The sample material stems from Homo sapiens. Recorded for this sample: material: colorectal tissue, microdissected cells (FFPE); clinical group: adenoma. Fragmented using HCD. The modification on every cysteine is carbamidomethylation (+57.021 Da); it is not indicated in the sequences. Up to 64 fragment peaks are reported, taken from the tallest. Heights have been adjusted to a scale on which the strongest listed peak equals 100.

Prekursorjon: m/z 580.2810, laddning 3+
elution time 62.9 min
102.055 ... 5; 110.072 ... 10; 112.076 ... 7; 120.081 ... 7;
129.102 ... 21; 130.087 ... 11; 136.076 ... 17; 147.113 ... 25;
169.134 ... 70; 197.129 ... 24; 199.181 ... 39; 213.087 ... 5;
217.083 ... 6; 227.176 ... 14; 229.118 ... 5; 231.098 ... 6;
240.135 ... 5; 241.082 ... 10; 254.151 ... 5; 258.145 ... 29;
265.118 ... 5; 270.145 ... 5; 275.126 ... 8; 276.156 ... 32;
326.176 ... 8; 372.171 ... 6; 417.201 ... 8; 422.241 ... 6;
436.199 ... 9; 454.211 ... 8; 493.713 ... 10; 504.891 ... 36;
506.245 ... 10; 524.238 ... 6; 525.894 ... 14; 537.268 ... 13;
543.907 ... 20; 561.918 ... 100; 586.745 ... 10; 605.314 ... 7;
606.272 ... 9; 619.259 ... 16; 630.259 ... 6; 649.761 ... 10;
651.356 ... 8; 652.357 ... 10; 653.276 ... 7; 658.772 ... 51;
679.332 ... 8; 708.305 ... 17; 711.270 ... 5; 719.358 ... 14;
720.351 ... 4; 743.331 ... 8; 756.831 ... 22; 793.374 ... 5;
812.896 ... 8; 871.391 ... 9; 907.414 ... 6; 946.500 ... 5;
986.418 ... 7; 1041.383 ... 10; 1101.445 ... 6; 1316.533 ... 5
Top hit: LLPVGSADDGAHSQN(deam)EK
Estimated probability: 0.80
Lower-ranked matches: LLPVGSADDGAHSQ(deam)NEK (confidence 0.20)
The doubt is over which residue is modified.
Protein match: Cytosolic non-specific dipeptidase (CNDP2, Q96KP4)
Peaks accounted for for the leading candidate: 147.11 [y1], 276.16 [y2], 606.27 [y5], 743.33 [y6], 372.17 [y6++], 871.39 [y8], 436.20 [y8++], 986.42 [y9], 493.71 [y9++], 1101.45 [y10], 586.75 [y11++], 630.26 [y12++], 1316.53 [y13], 658.77 [y13++], 708.31 [y14++], 756.83 [y15++], 504.89 [y15+++], 227.18 [b2], 129.10 [y1-H2O], 130.09 [y1-NH3], 258.15 [y2-H2O], 649.76 [y13-H2O++], 199.18 [a2], 254.15 [int PVG], 102.06 [imm E], 110.07 [imm H]